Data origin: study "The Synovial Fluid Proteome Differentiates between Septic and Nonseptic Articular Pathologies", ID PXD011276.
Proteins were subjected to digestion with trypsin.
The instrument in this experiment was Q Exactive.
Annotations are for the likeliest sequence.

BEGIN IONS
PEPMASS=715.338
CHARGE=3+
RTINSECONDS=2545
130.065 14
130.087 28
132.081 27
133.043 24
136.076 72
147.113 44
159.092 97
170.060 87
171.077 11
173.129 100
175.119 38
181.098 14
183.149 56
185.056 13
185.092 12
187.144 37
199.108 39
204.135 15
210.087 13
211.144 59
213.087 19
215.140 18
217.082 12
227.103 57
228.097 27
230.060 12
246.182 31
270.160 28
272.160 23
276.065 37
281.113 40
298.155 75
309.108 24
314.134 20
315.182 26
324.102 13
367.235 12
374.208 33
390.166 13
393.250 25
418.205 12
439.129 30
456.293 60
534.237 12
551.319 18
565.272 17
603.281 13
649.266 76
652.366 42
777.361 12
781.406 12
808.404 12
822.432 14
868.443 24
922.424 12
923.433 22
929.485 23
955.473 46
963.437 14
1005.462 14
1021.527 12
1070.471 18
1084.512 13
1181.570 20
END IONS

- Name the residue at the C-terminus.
  K (lysine).

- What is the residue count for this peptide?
  18 amino acid residues.

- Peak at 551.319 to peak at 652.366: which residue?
  The observed gap, 101.047, agrees with the residue mass of threonine (T), 101.048.

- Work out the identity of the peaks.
  130.087: y1-NH3+, 133.043: imm C(cam), 136.076: imm Y, 147.113: y1+, 159.092: imm W, 246.182: y2+, 298.155: b2-NH3+, 314.134: internal PES, 315.182: b2+, 374.208: internal PLY, 393.250: y3+, 439.129: internal YC[Carbamidomethyl]D, 534.237: internal PLYC[Carbamidomethyl], 551.319: y5+, 649.266: internal PLYC[Carbamidomethyl]D, 652.366: y6+, 781.406: y7+, 868.443: y8+, 955.473: y9+, 963.437: b7+, 1084.512: y10+, 1181.570: y11+

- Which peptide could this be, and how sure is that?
  WKPLYC[Carbamidomethyl]DPESSETSAFVK, probability 0.99

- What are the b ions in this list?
  b2 and b7.

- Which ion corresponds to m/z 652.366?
  The signal at m/z 652.366 is annotated y6+: the last 6 residues (TSAFVK), charge 1+.

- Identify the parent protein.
  Carboxypeptidase (SCPEP1, F7ACF3), residues 431 to 448.